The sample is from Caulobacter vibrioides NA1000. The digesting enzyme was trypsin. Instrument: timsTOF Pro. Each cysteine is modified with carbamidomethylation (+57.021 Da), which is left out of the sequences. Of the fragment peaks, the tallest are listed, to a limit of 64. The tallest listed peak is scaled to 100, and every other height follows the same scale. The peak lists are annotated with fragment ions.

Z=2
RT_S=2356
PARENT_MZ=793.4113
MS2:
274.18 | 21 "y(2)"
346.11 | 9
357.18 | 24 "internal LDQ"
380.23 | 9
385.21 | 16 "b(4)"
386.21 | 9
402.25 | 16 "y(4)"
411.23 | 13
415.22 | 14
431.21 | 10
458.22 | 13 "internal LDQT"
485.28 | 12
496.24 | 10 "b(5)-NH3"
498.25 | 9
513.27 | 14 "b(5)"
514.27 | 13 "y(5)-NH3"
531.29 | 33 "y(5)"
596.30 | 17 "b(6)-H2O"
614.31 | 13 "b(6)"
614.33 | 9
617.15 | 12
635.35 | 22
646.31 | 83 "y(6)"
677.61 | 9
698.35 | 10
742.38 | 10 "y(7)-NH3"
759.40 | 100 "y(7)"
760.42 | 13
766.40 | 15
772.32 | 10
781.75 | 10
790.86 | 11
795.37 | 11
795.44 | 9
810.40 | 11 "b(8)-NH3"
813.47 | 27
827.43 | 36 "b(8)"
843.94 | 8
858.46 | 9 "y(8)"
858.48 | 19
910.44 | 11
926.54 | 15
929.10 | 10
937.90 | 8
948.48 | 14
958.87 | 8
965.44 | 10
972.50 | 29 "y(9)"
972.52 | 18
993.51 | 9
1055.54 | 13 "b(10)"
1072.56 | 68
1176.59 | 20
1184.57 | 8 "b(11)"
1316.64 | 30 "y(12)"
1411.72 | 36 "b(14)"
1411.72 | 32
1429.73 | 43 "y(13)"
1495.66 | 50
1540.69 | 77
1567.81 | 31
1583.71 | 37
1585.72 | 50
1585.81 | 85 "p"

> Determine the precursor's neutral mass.
The m/z less the proton mass (1.00728), all multiplied by 2, is 1584.808 Da.

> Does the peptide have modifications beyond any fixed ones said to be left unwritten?
No modifications to list.

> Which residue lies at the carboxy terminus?
Arginine, written R.

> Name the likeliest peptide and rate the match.
GVLDQTNVLDEAGVR
Certainty: very high, 99%

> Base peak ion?
The identity of the m/z 759.40 peak is y(7): the last 7 residues (LDEAGVR), charge 1+.